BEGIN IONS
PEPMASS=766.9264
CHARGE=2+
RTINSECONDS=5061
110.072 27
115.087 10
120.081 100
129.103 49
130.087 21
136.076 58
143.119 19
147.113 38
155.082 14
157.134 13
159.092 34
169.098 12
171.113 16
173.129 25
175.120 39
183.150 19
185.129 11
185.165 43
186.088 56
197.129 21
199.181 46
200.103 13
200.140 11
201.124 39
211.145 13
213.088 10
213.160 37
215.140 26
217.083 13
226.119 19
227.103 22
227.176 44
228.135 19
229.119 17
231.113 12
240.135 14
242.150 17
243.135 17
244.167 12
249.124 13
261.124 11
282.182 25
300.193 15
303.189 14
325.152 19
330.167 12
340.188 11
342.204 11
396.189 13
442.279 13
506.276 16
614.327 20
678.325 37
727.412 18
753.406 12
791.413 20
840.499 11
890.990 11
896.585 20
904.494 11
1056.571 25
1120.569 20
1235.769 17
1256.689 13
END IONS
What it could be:
- VLSISELLGDAIM(ox)R: 99%
Modified residues: oxidation on M13; Precursor error: +6.7 ppm; Bonds covered: 8 of 13; Measured neutral mass: 1531.838 Da; Stretches of unproven order: V1-L2, S5-E6, G9-D10, A11-M13
Fragment assignments: 175.12 y1, 185.17 a2, 213.16 b2, 282.18 b3-H2O, 300.19 b3, 442.28 y4-CH4SO, 506.28 y4, 614.33 y6-CH4SO, 678.33 y6, 727.41 y7-CH4SO, 791.41 y7, 840.50 y8-CH4SO, 904.49 y8, 1056.57 y10-CH4SO, 1120.57 y10, 1256.69 y12-CH4SO

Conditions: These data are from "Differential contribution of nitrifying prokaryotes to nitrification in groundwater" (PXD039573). The study asks how complete ammonia oxidizers (comammox Nitrospira), ammonia-oxidizing bacteria and archaea contribute to nitrification in oligotrophic carbonate-rock groundwater with different ammonium and oxygen levels. Metaproteomics of filtered groundwater biomass from four wells (oxic and oxygen-deficient aquifers) was used to confirm in situ expression of nitrification proteins, alongside qPCR, amplicon, metagenomic and 15N-incubation data. Cleaved with trypsin. How were the spectra acquired? On Q Exactive HF, using HCD.